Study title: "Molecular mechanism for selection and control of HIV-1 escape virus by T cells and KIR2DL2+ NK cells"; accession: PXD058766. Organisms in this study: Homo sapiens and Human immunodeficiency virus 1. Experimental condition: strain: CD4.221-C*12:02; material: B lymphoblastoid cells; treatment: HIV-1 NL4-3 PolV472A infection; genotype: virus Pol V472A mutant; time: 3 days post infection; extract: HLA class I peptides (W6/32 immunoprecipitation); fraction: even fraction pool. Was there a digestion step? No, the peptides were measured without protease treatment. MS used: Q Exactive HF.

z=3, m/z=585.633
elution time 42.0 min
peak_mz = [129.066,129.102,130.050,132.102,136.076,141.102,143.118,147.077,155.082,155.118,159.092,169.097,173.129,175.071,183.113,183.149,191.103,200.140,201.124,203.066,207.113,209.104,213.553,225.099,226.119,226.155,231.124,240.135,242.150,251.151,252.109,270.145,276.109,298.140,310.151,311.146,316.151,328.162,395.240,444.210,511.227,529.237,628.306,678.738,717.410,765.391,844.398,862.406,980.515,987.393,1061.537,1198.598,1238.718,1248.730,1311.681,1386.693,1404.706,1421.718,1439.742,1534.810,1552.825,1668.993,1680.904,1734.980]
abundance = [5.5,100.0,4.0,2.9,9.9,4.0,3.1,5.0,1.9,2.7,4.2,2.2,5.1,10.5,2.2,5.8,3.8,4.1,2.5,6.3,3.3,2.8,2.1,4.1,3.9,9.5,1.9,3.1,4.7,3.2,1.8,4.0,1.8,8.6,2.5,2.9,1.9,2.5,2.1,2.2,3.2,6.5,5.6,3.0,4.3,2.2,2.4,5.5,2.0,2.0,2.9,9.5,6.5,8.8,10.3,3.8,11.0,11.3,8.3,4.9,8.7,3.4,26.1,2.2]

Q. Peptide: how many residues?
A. The peptide has 16 residues.

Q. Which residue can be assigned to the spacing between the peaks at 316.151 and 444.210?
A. The match is glutamine (Q): gap 128.059, residue mass 128.059.

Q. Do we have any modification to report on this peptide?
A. None.

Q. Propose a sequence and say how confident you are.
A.
1. DSIQLHAKSFVSNHTA, probability 99%

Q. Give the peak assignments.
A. 175.071 a2, 191.103 y2, 203.066 b2, 298.140 b3-H2O, 310.151 y3-H2O, 316.151 b3, 328.162 y3, 444.210 b4, 511.227 y5-H2O, 529.237 y5, 628.306 y6, 765.391 b7, 844.398 y8-H2O, 862.406 y8, 980.515 b9, 1061.537 y10, 1198.598 y11, 1311.681 y12, 1421.718 y13-H2O, 1439.742 y13, 1534.810 y14-H2O, 1552.825 y14

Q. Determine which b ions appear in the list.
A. b2, b3, b4, b7 and b9.

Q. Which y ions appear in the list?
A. y2, y3, y5, y6, y8, y10, y11, y12, y13 and y14.